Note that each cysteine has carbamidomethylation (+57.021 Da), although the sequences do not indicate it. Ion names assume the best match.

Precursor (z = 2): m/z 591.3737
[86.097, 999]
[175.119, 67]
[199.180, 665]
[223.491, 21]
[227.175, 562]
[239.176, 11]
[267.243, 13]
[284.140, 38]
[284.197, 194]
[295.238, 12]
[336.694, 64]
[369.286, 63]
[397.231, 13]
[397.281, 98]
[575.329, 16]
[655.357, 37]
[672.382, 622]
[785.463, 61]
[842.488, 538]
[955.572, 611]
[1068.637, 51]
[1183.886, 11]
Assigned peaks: {"imm L/I": 86.10, "y1": 175.12, "a2": 199.18, "b2": 227.18, "internal PW": 284.14, "internal LIG": 284.20, "y5^2": 336.69, "a4": 369.29, "b4": 397.28, "y4": 575.33, "y5-NH3": 655.36, "y5": 672.38, "y6": 785.46, "y7": 842.49, "y8": 955.57}
ID: ILIGLPWLTR
Probability correct: 99%
Elemental formula: C58H96N14O12
Calculated mass: 1180.7332 Da
Precursor mass error: -0.3 ppm
Explained intensity: 97%
Bonds covered: 6 of 9
Order not shown by the fragments: W7-T9

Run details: The material is from Nitrososphaera viennensis EN76. The proteins were cleaved with trypsin. Mass spectrometer: Q Exactive Plus. Multiply charged fragments may be listed at their singly charged m/z, since the data were charge-deconvoluted.